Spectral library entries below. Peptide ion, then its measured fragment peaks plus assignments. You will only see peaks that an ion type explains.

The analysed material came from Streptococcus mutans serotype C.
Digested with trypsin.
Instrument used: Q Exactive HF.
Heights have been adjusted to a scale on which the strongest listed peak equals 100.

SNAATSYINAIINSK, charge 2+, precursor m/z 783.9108
129.102 13 y1-H2O
130.086 4 y1-NH3
136.076 8 imm(Y)
147.112 12 y1
173.091 6 AT internal
174.088 4 a2
185.055 10 b2-NH3
186.088 8 NA internal
202.082 100 b2
216.134 2 y2-H2O
226.119 3 AAT-H2O internal
228.134 3 IN internal
234.143 16 y2
244.129 3 AAT internal
245.125 3 a3
255.109 9 b3-H2O
256.092 11 b3-NH3
257.125 2 NAA internal
273.119 86 b3
299.172 18 INA internal
316.162 2 a4
326.147 2 b4-H2O
327.130 7 b4-NH3
331.162 10 y3-NH3
334.140 3 TSY-H2O internal
344.157 9 b4
348.187 40 y3
352.150 2 TSY internal
412.256 11 INAI internal
427.192 3 b5-H2O
428.179 2 b5-NH3
444.245 4 y4-NH3
445.204 3 b5
461.272 47 y4
514.231 3 b6-H2O
532.237 3 b6
574.353 17 y5
645.389 10 y6
678.275 2 b7-NH3
759.434 35 y7
872.519 32 y8
1035.579 19 y9
1122.610 27 y10
1206.639 3 y11-NH3
1223.660 33 y11
1294.701 14 y12
ID confidence: near certain, 99%

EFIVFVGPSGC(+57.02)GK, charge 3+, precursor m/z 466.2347
120.081 100 imm(F)
129.102 54 y1-H2O
130.086 27 y1-NH3
147.113 25 y1
185.165 7 IV-CO internal
204.134 8 y2
213.160 9 IV internal
219.149 48 VF-CO internal
247.145 24 VF internal
249.122 10 a2
277.117 44 b2
303.139 26 y6++
372.191 12 b3-H2O
390.201 13 b3
421.182 22 y4
471.264 10 b4-H2O
489.270 13 b4
508.216 70 y5
605.271 41 y6
662.289 67 y7
ID confidence: near certain, 99%

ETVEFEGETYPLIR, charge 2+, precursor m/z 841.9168
120.081 8 imm(F)
175.118 18 y1
187.071 4 EG internal
203.102 7 a2
211.143 3 PL internal
213.086 38 b2-H2O
229.117 21 VE internal
231.095 15 b2
249.123 11 EF-CO internal
259.108 3 EF-H2O internal
271.177 1 y2-NH3
277.118 14 EF internal
288.204 2 y2
312.154 34 b3-H2O
324.230 2 PLI internal
330.165 11 b3
334.139 2 FEG internal
376.187 5 VEF internal
388.150 5 EFE-H2O internal
406.160 5 EFE internal
441.197 11 b4-H2O
459.208 9 b4
481.314 11 y4-NH3
498.338 40 y4
588.264 5 b5-H2O
606.281 2 b5
644.375 2 y5-NH3
661.402 17 y5
762.448 34 y6
891.495 15 y7
930.506 3 y8-H2O
931.494 2 y8-NH3
948.513 100 y8
1077.555 70 y9
1224.622 70 y10
1335.655 9 y11-H2O
1353.662 40 y11
1452.733 11 y12
ID confidence: near certain, 99%

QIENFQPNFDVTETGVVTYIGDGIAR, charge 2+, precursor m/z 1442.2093
212.104 7 PN internal
214.155 9 a2
225.124 6 b2-NH3
242.150 7 b2
244.093 17 EN internal
276.134 7 FQ internal
354.166 7 b3-NH3
371.191 6 b3
416.260 79 y4
468.211 18 b4-NH3
474.199 16 PNFD internal
485.235 4 b4
588.309 36 y6
604.307 6 a5
614.292 7 b5-H2O
615.272 39 b5-NH3
632.304 16 b5
701.394 17 y7
742.349 6 b6-H2O
743.335 9 b6-NH3
864.454 20 y8
965.511 30 y9
1064.576 27 y10
1220.658 27 y12
1321.695 23 y13
1450.736 15 y14
1551.796 34 y15
1650.856 24 y16
1765.864 22 y17
1912.967 7 y18
2107.010 9 y20-NH3
2124.025 100 y20
2235.065 8 y21-NH3
ID confidence: near certain, 99%

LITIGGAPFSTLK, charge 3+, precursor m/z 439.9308
120.081 53 imm(F)
129.102 100 y1-H2O
130.086 56 y1-NH3
147.112 93 y1
199.180 91 a2
227.177 22 b2
346.702 57 y6++
448.275 62 y4
595.336 89 y5
692.391 89 y6
877.478 28 y9
ID confidence: near certain, 99%

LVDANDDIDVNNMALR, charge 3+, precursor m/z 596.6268
175.119 50 y1
185.165 64 a2
186.086 7 AN internal
187.108 23 VD-CO internal
213.159 23 b2
215.103 9 VD internal
229.095 6 NN internal
230.077 10 ND internal
246.090 9 NM internal
288.202 19 y2
301.114 10 DAN internal
328.187 24 b3
345.104 9 NDD internal
359.241 45 y3
416.140 10 DAND internal
490.281 37 y4
604.320 53 y5
701.338 25 y6-NH3
718.367 100 y6
743.324 35 b7
800.409 7 y7-NH3
817.437 38 y7
915.426 25 y8-NH3
932.462 64 y8
971.430 10 b9
1045.551 23 y9
ID confidence: near certain, 99%